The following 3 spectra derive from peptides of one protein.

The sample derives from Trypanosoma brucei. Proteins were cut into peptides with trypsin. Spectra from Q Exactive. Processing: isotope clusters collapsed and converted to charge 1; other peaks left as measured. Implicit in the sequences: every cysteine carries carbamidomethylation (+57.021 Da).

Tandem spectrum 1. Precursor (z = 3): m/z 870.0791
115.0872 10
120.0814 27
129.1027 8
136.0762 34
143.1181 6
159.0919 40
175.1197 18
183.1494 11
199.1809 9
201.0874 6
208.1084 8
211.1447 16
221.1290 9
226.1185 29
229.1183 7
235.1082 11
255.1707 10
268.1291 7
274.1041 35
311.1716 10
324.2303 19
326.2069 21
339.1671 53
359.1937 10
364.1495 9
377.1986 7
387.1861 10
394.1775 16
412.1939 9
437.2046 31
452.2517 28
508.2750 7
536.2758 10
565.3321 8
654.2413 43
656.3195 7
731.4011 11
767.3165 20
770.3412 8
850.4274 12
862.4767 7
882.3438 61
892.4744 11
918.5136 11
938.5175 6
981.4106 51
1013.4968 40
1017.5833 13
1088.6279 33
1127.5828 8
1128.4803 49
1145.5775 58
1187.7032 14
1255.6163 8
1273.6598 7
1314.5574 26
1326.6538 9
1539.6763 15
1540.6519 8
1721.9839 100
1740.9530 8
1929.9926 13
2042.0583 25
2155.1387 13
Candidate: TGDIVEPLLMPQWFVDCTEMAR
P(correct): 99%
Marked peaks:
- 120.08: immonium F
- 159.09: immonium W
- 175.12: y1
- 274.10: b3
- 324.23: int. PLL
- 359.19: a4
- 377.20: y3
- 387.19: b4
- 767.32: y6
- 770.34: y12²⁺
- 882.34: y7
- 938.52: b9
- 981.41: y8
- 1128.48: y9
- 1314.56: y10
- 1539.68: y12

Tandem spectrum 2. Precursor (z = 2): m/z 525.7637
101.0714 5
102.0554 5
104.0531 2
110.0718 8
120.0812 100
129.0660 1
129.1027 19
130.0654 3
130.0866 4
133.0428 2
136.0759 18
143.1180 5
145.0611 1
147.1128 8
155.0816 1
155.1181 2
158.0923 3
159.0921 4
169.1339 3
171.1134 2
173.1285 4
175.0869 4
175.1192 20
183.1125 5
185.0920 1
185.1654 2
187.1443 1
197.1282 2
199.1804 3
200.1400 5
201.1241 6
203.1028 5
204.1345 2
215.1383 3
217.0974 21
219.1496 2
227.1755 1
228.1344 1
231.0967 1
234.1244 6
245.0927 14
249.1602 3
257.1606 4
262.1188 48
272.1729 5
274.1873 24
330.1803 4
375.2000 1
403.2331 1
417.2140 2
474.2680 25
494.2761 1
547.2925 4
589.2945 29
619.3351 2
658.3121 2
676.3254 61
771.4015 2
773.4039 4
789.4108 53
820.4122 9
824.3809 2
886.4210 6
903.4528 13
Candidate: FNLSDAEVR
P(correct): 99%
Marked peaks:
- 102.06: immonium E
- 120.08: immonium F
- 158.09: y1-NH3
- 173.13: int. LS-CO
- 175.12: y1
- 183.11: int. LS-H2O
- 200.14: int. NL-CO
- 201.12: int. LS
- 228.13: int. NL
- 234.12: a2
- 245.09: b2-NH3
- 257.16: y2-NH3
- 262.12: b2
- 274.19: y2
- 375.20: b3
- 403.23: y3
- 474.27: y4
- 589.29: y5
- 658.31: y6-H2O
- 676.33: y6
- 771.40: y7-H2O
- 789.41: y7
- 886.42: y8-NH3
- 903.45: y8

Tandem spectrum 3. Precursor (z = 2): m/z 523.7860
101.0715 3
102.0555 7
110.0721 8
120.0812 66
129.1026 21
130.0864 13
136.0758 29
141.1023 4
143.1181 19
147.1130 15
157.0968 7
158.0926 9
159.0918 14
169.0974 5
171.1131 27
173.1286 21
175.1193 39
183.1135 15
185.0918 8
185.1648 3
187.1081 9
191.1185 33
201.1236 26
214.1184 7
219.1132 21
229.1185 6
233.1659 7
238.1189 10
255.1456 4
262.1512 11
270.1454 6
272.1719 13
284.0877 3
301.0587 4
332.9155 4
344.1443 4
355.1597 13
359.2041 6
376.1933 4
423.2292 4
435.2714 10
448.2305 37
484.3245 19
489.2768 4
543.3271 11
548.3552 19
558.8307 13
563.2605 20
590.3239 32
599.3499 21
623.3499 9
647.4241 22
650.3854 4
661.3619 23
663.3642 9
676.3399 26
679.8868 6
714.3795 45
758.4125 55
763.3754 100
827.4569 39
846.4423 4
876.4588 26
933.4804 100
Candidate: IGLSLDWSR
P(correct): 99%
Marked peaks:
- 143.12: a2
- 158.09: y1-NH3
- 159.09: immonium W
- 171.11: b2
- 175.12: y1
- 262.15: y2
- 448.23: y3
- 563.26: y4
- 676.34: y5
- 763.38: y6
- 876.46: y7
- 933.48: y8

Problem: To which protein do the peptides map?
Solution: Valine--tRNA ligase, mitochondrial (Tb06.26G9.740, Q587B4).

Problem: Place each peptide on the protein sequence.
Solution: IGLSLDWSR (143-151), TGDIVEPLLMPQWFVDCTEMAR (373-394), FNLSDAEVR (472-480).

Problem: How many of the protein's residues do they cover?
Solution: Coverage = 40/975 residues = 4%.